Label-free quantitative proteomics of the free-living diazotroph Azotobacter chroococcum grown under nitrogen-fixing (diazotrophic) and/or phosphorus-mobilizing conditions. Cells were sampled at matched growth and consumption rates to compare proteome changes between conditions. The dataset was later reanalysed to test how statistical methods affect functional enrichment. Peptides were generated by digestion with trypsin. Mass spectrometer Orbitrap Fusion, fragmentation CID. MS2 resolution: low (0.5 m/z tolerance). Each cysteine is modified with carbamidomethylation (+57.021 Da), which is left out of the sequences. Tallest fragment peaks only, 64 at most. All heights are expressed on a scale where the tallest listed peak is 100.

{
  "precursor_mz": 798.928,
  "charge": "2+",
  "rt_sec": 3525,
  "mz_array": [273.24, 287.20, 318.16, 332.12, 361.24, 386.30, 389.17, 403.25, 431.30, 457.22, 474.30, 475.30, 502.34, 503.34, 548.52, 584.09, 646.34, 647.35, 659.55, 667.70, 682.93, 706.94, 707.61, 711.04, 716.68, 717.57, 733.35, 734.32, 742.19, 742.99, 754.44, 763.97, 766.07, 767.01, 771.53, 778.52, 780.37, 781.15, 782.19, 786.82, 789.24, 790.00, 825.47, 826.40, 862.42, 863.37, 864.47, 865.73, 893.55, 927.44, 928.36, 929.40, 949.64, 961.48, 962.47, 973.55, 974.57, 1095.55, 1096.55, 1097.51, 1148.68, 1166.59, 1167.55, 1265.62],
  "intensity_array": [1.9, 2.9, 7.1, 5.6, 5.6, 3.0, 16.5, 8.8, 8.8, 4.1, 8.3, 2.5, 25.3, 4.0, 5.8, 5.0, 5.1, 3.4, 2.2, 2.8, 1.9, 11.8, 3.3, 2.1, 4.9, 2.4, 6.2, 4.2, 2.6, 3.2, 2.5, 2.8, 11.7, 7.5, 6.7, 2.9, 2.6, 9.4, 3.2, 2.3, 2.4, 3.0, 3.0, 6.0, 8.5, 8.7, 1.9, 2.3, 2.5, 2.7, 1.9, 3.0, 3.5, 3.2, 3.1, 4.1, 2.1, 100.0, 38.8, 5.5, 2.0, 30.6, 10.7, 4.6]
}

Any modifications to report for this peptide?
No modification to report.

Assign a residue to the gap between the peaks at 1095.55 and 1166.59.
Peak-to-peak difference 71.04; matches alanine (A), residue mass 71.04.

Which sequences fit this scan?
1. IAFVAPATDYVASSGK [0.99]

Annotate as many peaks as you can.
y3-H2O	273.24
b3	332.12
y4-NH3	361.24
a4	403.25
b4	431.30
a5	474.30
b5	502.34
b5 isotope	503.34
y14 2+	706.94
b8	771.53
prec-H2O 2+	790.00
y8	826.40
y9	927.44
y9 isotope	928.36
y11	1095.55
y11 isotope	1096.55
y12	1166.59
y12 isotope	1167.55
y13	1265.62

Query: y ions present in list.
y8, y9, y11, y12, y13 and y14.